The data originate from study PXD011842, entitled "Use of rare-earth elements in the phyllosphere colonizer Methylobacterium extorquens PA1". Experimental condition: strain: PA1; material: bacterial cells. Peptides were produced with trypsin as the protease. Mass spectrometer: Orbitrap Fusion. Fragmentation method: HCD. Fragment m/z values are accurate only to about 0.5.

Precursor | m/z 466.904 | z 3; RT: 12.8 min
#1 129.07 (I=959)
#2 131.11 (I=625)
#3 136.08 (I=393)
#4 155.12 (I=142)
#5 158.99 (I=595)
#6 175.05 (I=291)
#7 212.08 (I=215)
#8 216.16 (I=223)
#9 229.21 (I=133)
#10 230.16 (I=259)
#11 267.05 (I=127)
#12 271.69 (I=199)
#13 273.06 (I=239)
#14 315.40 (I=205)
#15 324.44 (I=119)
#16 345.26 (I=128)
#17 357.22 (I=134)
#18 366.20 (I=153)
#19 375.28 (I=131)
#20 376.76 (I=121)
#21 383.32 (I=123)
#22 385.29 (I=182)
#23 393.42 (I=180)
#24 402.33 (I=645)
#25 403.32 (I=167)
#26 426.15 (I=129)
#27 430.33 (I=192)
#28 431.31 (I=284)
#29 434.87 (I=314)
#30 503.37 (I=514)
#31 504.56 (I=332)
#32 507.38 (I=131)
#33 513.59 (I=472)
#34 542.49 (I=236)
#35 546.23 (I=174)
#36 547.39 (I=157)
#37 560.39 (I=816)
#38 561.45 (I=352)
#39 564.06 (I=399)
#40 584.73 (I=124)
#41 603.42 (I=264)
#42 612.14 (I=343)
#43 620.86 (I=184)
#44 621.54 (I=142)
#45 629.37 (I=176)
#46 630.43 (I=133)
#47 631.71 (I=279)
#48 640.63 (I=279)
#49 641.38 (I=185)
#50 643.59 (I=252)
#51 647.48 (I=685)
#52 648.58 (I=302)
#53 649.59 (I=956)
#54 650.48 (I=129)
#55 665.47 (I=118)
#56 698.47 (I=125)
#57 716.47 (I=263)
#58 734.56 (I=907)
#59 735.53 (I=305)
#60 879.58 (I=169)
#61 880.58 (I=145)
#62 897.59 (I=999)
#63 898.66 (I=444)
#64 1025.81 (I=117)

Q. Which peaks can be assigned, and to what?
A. y1 175.05, y3 402.33, y4 503.37, y5 560.39, y6 647.48, y7 734.56, y8 897.59, y9²⁺ 513.59, y10²⁺ 564.06, y11²⁺ 620.86, y12²⁺ 649.59, b2 158.99, b3 273.06, b6 665.47, b7²⁺ 376.76, y3-NH3 385.29, b4-NH3 357.22, a2 131.11, y6²⁺ or b6-H2O²⁺ 324.44, Imm-Y 136.08, y3+i 403.32, y5+i 561.45, y6+i 648.58, y7+i 735.53, y8+i 898.66

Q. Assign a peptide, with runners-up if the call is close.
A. {"TGNTKYSSGTNLR": "confident"}

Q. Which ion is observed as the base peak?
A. The peak at m/z 897.59 comes from y8, that is, the last 8 residues (YSSGTNLR), charge 1+.